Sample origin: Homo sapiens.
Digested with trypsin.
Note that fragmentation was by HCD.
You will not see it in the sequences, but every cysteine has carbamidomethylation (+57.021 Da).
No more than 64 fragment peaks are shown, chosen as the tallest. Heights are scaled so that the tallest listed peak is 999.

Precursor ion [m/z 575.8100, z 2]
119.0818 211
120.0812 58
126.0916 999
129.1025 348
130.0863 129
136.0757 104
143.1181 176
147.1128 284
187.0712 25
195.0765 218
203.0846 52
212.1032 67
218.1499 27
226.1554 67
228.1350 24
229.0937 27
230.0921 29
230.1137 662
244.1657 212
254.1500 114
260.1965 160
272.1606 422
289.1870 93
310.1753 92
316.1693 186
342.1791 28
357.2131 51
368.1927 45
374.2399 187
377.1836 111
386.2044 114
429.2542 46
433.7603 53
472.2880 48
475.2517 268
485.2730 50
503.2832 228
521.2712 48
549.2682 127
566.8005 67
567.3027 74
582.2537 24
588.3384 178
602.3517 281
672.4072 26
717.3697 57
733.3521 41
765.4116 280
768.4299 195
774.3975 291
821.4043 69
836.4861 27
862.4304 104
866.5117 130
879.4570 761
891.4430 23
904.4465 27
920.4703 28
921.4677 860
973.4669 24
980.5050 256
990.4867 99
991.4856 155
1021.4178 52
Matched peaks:
147.1128 y1+ +K
260.1965 y2+ +L
374.2399 y3+ +N
503.2832 y4+ +E
602.3517 y5+ +V
765.4116 y6+ +Y
879.4570 y7+ +N
980.5050 y8+ +T
272.1606 b2+ +(ac)-KT
386.2044 b3+ +N
549.2682 b4+ +Y
129.1025 y1-H2O+
130.0863 y1-NH3+
357.2131 y3-NH3+
485.2730 y4-H2O+
862.4304 y7-NH3+
254.1500 b2-H2O+
368.1927 b3-H2O+
143.1181 a1+
244.1657 a2+
521.2712 a4+
566.8005 precursor-H2O++
228.1350 int. NL
377.1836 int. NYV
136.0757 imm. Y
567.3027 precursor-H2O++ M+1
What it could be:
1) (ac)-KTNYVENLK [0.80]
2) K(ac)TNYVENLK [0.15]
Protein match: Outer dynein arm-docking complex subunit 4 (ODAD4, Q96NG3)
Measured neutral mass: 1149.605 Da